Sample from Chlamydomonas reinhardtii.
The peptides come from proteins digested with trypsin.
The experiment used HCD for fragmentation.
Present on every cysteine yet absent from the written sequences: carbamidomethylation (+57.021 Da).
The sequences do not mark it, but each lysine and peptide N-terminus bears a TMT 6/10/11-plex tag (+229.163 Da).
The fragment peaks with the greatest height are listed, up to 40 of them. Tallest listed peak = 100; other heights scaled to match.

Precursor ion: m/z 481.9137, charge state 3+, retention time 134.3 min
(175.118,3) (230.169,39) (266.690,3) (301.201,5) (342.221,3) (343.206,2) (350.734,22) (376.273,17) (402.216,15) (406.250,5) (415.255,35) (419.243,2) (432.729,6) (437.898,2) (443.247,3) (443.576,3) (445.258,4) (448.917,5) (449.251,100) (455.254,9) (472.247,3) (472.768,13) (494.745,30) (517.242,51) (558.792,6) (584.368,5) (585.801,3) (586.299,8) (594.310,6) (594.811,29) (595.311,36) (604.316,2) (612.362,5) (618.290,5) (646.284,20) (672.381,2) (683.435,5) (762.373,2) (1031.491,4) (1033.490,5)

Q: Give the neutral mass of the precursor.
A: Multiplying (m/z − 1.00728) by 3 gives a neutral mass of 1442.719 Da.

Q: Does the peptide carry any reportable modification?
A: Yes, the peptide carries phosphorylation on S6.

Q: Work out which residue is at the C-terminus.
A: Lysine, i.e. K.

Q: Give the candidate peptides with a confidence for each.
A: GDDEVS[Phospho]RK
Confidence: 0.99
Alternatives: none found

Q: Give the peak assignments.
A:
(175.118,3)[none] (230.169,39)[whole tag] (266.690,3)[y2(2+)] (301.201,5)[y3-98(2+)] (342.221,3)[none] (343.206,2)[none] (350.734,22)[y4-98(2+)] (376.273,17)[y1] (402.216,15)[b2] (406.250,5)[none] (415.255,35)[y5-98(2+)] (419.243,2)[none] (432.729,6)[none] (437.898,2)[none] (443.247,3)[none] (443.576,3)[none] (445.258,4)[none] (448.917,5)[none] (449.251,100)[precursor-98(3+)] (455.254,9)[none] (472.247,3)[none] (472.768,13)[y6-98(2+)] (494.745,30)[none] (517.242,51)[b3] (558.792,6)[none] (584.368,5)[none] (585.801,3)[none] (586.299,8)[none] (594.310,6)[none] (594.811,29)[none] (595.311,36)[none] (604.316,2)[none] (612.362,5)[none] (618.290,5)[a4] (646.284,20)[b4] (672.381,2)[none] (683.435,5)[none] (762.373,2)[none] (1031.491,4)[none] (1033.490,5)[none]